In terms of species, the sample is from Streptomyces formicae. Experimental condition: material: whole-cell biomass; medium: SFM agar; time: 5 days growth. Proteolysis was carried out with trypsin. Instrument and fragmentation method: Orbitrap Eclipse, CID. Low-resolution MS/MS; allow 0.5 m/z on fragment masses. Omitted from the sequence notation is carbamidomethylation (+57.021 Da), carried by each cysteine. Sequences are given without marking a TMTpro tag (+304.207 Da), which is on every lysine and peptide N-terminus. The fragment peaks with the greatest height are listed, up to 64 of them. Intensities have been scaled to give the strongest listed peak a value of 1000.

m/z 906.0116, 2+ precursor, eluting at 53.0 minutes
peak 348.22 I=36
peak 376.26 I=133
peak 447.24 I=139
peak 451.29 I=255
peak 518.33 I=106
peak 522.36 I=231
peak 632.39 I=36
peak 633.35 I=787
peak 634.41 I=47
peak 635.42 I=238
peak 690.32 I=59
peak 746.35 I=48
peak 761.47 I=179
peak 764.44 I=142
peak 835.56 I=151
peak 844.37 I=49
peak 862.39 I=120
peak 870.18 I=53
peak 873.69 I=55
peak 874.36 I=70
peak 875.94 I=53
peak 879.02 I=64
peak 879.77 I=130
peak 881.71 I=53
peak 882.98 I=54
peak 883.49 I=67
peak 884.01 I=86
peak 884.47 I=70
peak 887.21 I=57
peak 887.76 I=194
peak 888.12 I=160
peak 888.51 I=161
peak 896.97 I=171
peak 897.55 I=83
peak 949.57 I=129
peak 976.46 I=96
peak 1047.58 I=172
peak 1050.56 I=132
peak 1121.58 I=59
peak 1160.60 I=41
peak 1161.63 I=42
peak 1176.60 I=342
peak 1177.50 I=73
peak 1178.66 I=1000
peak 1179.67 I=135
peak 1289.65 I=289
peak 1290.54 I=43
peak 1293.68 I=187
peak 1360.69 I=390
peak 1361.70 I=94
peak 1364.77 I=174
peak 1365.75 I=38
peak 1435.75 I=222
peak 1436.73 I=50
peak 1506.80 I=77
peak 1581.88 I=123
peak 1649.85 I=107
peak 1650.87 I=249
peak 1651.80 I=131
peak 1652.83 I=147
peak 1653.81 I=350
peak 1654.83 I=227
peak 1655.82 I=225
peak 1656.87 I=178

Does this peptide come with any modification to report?
Negative.

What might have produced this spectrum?
AAADGATNAELAK, 0.99

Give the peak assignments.
mz,ion
348.22,a1
376.26,b1
447.24,b2
451.29,y1
518.33,b3
522.36,y2
633.35,b4
634.41,b4 M+1
635.42,y3
690.32,b5
761.47,b6
764.44,y4
835.56,y5
844.37,b7-18
862.39,b7
896.97,prec-18^2
949.57,y6
976.46,b8
1047.58,b9
1050.56,y7
1121.58,y8
1160.60,y9-18
1161.63,y9-17
1176.60,b10
1177.50,b10 M+1
1178.66,y9
1179.67,y9 M+1
1289.65,b11
1290.54,b11 M+1
1293.68,y10
1360.69,b12
1361.70,b12 M+1
1364.77,y11
1365.75,y11 M+1
1435.75,y12
1436.73,y12 M+1

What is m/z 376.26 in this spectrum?
m/z 376.26 is assigned as b1, that is, the first residue (A), charge 1+.

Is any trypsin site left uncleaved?
There are none.